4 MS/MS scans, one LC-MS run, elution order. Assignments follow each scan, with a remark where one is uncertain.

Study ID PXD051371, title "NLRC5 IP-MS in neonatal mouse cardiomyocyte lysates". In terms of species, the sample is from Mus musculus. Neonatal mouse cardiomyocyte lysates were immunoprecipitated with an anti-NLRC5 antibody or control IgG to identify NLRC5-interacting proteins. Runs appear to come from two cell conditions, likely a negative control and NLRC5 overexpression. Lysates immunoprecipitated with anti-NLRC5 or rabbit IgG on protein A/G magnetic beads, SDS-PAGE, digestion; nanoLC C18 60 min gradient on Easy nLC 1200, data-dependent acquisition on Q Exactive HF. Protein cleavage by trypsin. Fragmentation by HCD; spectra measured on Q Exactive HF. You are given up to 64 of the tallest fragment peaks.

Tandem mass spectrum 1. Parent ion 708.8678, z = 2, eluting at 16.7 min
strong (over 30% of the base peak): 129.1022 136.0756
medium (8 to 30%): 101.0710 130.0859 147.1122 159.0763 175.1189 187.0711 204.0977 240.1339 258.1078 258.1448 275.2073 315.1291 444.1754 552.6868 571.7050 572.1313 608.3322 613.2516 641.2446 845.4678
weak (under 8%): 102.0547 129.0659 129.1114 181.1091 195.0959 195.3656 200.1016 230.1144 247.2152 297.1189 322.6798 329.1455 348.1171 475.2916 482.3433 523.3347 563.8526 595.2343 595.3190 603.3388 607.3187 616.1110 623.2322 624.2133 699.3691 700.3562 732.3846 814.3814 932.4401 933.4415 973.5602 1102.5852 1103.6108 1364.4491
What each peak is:
147.1122 → y1
275.2073 → y2
475.2916 → y4
603.3388 → y5
732.3846 → y6
845.4678 → y7
973.5602 → y8
187.0711 → b2
315.1291 → b3
444.1754 → b4
814.3814 → b7
129.1022 → y1-H2O
130.0859 → y1-NH3
607.3187 → y10-NH3(2+)
297.1189 → b3-H2O
159.0763 → a2
700.3562 → precursor-NH3(2+)
329.1455 → int AQE
101.0710 → Imm-Q
102.0547 → Imm-E
Candidates, best first:
* DAQEKLEQAEKK: firm, 99%
Modifications: none
Cleavages seen: 9 of 11
Source protein: Tropomyosin beta chain (Tpm2, P58774)
Location: 66-77

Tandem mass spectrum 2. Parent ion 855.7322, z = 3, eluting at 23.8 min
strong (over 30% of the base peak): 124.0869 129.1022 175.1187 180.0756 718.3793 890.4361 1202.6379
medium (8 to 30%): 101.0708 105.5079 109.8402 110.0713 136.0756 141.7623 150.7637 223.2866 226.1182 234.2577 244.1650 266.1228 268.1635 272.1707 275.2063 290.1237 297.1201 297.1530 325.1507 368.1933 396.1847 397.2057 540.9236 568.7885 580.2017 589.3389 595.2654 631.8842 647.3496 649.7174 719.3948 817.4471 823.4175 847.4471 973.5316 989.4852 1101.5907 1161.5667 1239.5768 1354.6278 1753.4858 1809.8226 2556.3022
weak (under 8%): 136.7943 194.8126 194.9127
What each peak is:
175.1187 → y1
589.3389 → y5
718.3793 → y6
890.4361 → y8
989.4852 → y9
1239.5768 → y11
1354.6278 → y12
180.0756 → b1
595.2654 → b5
290.1237 → b2-H2O
101.0708 → Imm-Q
110.0713 → Imm-H
136.0756 → Imm-Y
Candidates, best first:
* (+42.01)-HQGVMVGM(+15.99)GQKDSYVGDEAQSKR: fair, 80%
* (+42.01)-HQGVM(+15.99)VGMGQKDSYVGDEAQSKR: speculative, 10%
Too few site-determining ions to place the modification firmly.

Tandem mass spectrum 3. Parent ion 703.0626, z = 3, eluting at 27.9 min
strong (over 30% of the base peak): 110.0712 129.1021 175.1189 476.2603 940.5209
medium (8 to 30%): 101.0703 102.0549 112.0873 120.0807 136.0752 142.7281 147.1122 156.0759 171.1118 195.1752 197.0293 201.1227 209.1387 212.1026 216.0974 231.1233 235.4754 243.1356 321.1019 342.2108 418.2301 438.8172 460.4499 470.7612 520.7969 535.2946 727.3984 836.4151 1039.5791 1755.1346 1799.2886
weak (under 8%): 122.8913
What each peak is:
175.1189 → y1
940.5209 → y8
470.7612 → y8(2+)
1039.5791 → y9
342.2108 → b4
476.2603 → b10-H2O(2+)
216.0974 → int ASG
101.0703 → Imm-Q
102.0549 → Imm-E
110.0712 → Imm-H
112.0873 → Imm-R-NH3
120.0807 → Imm-F
Candidates, best first:
* KGGVASGFKHVVPNEVVVQR: tentative, 60%

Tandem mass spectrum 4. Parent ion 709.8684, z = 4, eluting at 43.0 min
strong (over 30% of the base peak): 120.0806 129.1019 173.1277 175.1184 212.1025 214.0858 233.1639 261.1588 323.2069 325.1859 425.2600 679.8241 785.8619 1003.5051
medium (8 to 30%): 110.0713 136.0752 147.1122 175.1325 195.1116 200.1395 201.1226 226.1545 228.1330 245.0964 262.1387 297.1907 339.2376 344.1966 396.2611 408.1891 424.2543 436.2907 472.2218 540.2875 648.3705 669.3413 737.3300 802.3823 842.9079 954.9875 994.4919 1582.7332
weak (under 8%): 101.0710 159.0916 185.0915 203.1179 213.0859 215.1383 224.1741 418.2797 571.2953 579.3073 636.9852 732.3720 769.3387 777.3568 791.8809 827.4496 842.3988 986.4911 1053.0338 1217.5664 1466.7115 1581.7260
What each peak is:
175.1184 → y1
425.2600 → y3
540.2875 → y4
802.3823 → y6
679.8241 → y11(2+)
737.3300 → y12(2+)
785.8619 → y13(2+)
842.3988 → y14(2+)
954.9875 → y16(2+)
636.9852 → y16(3+)
1003.5051 → y17(2+)
669.3413 → y17(3+)
1053.0338 → y18(2+)
261.1588 → b2
408.1891 → b3
732.3720 → b6
777.3568 → y13-NH3(2+)
994.4919 → y17-H2O(2+)
344.1966 → b3-CH4SO
233.1639 → a2
185.0915 → int PD-CO
195.1116 → int PP
200.1395 → int NL-CO
212.1025 → int PN
213.0859 → int PD
226.1545 → int PK
228.1330 → int NL
245.0964 → int M(+15.99)P
323.2069 → int PPK
325.1859 → int PNL
339.2376 → int PKI
424.2543 → int PNLV
436.2907 → int PPKI
472.2218 → int M(+15.99)PNL
648.3705 → int PPKIPD
110.0713 → Imm-H
120.0806 → Imm-F
842.9079 → y14(2+) isotope
Candidates, best first:
* LFM(+15.99)PNLVPPKIPDGERVDFDDIHR: firm, 99%
Modifications: oxidation on M3
Cleavages seen: 13 of 23
Source protein: Troponin T, cardiac muscle (Tnnt2, P50752)
Location: 82-105